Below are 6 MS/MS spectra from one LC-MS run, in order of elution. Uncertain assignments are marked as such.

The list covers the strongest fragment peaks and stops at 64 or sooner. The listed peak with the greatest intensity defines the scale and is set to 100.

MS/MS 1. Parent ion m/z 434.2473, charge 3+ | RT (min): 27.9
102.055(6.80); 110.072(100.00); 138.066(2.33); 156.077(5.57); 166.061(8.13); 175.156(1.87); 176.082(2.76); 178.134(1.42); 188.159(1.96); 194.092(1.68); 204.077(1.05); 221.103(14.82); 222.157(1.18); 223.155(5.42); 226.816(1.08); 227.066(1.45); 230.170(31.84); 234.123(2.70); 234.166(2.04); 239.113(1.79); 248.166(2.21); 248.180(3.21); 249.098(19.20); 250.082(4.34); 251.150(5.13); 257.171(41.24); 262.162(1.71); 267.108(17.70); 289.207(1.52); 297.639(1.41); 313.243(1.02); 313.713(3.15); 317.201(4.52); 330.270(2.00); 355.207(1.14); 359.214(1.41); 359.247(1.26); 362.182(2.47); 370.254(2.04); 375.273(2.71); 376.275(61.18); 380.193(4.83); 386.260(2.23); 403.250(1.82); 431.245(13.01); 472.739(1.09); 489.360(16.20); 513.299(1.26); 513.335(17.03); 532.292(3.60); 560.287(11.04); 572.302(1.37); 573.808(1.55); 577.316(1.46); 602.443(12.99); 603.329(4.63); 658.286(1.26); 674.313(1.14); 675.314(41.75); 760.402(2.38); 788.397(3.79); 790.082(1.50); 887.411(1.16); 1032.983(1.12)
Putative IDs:
1. [TMT6plex]-SNEDLHK[TMT6plex], probability 0.80
Explained peaks:
110.072	immonium H
376.275	y1
675.314	b4
257.171	y2++
230.170	cleaved tag
513.335	y2
431.245	b2
560.287	b3
102.055	immonium E
223.155	int. LH-CO
251.150	int. LH
317.201	b1
788.397	b5
532.292	a3
313.713	y3++
760.402	a5
403.250	a2
289.207	a1
359.247	y1-NH3
658.286	b4-NH3

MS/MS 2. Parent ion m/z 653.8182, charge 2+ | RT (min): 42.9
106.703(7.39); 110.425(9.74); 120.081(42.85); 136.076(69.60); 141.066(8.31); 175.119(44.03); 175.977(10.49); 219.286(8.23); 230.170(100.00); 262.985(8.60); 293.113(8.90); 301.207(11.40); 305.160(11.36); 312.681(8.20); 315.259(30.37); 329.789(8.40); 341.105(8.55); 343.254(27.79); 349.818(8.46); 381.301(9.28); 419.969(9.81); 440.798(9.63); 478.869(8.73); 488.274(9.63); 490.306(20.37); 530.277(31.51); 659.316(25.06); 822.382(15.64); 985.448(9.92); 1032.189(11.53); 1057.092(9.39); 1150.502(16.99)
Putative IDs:
1. [TMT6plex]-ANDEYYFR, probability 0.90
Modifications: a TMT 6/10/11-plex tag on the N-terminus; Monoisotopic mass: 1305.6193 Da; Protein: Titin (A0A5F9CAU8); Order taken from the database: N2-D3
Explained peaks:
230.170	cleaved tag
136.076	immonium Y
175.119	y1
120.081	immonium F
530.277	b3
659.316	b4
822.382	b5
301.207	b1
305.160	y2-NH3
985.448	b6
293.113	int. EY

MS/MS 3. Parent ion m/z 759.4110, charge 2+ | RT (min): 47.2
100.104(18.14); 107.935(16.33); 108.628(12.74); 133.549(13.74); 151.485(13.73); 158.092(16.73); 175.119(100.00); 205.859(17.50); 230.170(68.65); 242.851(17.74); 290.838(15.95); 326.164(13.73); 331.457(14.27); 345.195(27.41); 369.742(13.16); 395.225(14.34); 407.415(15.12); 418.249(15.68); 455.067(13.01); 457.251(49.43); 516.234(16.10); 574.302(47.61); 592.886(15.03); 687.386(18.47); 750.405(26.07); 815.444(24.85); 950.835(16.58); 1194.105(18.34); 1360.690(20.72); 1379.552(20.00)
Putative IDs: unassigned

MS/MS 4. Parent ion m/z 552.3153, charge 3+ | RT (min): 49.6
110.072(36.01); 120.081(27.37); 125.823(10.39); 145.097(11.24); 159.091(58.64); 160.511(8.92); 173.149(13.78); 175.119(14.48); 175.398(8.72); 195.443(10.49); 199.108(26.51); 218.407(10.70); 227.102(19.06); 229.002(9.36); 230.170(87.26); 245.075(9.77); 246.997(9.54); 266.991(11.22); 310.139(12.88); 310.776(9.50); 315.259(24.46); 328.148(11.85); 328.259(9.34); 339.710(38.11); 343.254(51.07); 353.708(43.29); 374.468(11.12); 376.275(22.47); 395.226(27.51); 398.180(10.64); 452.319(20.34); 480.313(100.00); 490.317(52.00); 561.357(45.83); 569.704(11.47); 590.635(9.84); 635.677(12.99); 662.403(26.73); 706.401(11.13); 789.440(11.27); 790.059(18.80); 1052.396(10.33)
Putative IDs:
1. [TMT6plex]-LHPETWTANK[TMT6plex], probability 0.95
Modifications: a TMT 6/10/11-plex tag on the N-terminus and a TMT 6/10/11-plex tag on K10; Monoisotopic mass: 1653.9244 Da; Order taken from the database: P3-E4, T5-W6
Explained peaks:
480.313	b2
230.170	cleaved tag
159.091	immonium W
490.317	y2
343.254	b1
561.357	y3
353.708	b4++
110.072	immonium H
395.226	b5-H2O++
662.403	y4
199.108	int. PE-CO
315.259	a1
376.275	y1
452.319	a2
227.102	int. PE
310.139	int. PET-H2O
328.148	int. PET
789.440	b5-H2O
706.401	b4

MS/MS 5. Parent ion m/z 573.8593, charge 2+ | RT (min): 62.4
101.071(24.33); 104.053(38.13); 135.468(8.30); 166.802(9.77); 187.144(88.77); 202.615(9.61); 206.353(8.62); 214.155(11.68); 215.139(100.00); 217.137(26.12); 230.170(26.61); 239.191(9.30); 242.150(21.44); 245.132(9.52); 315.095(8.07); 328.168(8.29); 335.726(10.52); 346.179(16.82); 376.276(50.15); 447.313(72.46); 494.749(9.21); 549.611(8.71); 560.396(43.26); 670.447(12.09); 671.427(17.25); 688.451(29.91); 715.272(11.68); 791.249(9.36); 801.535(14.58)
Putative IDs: none found

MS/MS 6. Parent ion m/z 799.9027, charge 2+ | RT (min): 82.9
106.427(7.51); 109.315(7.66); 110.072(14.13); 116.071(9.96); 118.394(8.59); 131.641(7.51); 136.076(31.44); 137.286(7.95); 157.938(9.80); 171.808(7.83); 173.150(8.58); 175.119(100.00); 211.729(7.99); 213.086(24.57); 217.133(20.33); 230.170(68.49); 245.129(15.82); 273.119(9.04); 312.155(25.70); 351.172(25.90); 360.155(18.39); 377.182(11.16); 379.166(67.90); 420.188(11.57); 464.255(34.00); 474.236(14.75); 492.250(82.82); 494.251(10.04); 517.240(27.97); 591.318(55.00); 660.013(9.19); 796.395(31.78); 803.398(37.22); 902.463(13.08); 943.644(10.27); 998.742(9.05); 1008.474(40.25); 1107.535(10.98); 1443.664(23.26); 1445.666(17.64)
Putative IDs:
1. [TMT6plex]-C[Methylthio]LVPDVYPFDR, probability 0.85
Modifications: a TMT 6/10/11-plex tag on the N-terminus and methylthio (MMTS) blocking on C1; Monoisotopic mass: 1597.7836 Da; Order taken from the database: P4-D5, Y7-D10
Explained peaks:
175.119	y1
492.250	b2
230.170	cleaved tag
379.166	b1
591.318	b3
1008.474	y8
803.398	b5
464.255	a2
796.395	y6
136.076	immonium Y
517.240	y4-NH3
351.172	a1
312.155	int. VPD
213.086	int. PD
217.133	int. PF-CO
360.155	int. PFD
245.129	int. PF
474.236	b2-H2O
902.463	b6
420.188	y3-NH3
1107.535	y9
273.119	y2-NH3

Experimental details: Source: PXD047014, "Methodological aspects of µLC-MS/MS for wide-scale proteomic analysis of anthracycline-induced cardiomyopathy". The sample was taken from Oryctolagus cuniculus. LV myocardium lysed in SDC/urea, TCEP/MMTS, acetone precipitation, Lys-C/trypsin digestion, TMT 10-plex labelling and pooling, high-pH reversed-phase fractionation, microflow (HALO C18, 1 mm) or nanoflow LC on Q Exactive Plus, positive mode MS2. Sample conditions: strain: New Zealand White; material: left ventricular myocardium; tmt channels: daunorubicin-treated and saline control, 3 animals each. The sample was digested using trypsin. Dissociation method: HCD.